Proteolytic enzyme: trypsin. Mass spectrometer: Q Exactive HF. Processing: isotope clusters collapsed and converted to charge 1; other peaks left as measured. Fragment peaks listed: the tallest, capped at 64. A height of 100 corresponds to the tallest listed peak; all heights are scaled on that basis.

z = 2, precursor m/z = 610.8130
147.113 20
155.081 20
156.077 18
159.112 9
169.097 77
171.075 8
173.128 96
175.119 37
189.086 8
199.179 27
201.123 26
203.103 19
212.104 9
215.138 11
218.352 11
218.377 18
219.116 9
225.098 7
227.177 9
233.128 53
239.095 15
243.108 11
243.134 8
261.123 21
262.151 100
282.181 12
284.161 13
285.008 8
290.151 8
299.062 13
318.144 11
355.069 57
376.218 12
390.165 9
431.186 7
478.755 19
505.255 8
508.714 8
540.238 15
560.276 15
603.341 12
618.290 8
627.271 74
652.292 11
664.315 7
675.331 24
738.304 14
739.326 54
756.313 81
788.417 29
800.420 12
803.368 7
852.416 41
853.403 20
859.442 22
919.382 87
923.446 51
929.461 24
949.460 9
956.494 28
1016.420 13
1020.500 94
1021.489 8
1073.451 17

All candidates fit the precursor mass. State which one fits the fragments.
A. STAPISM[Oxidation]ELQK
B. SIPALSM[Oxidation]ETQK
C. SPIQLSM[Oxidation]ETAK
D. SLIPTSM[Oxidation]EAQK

Answer: B
Count of matched b and y ions: 2 for A, 9 for B, 2 for C and 3 for D.

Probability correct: 99%
Assigned peaks: y1 (147.113), a2 (173.128), b2 (201.123), int IPA (282.181), y5-NH3++ (318.144), y3 (376.218), y4 (505.255), y5 (652.292), y6-CH4SO (675.331), y6 (739.326), y7-CH4SO (788.417), y7 (852.416), y8 (923.446), y9 (1020.500)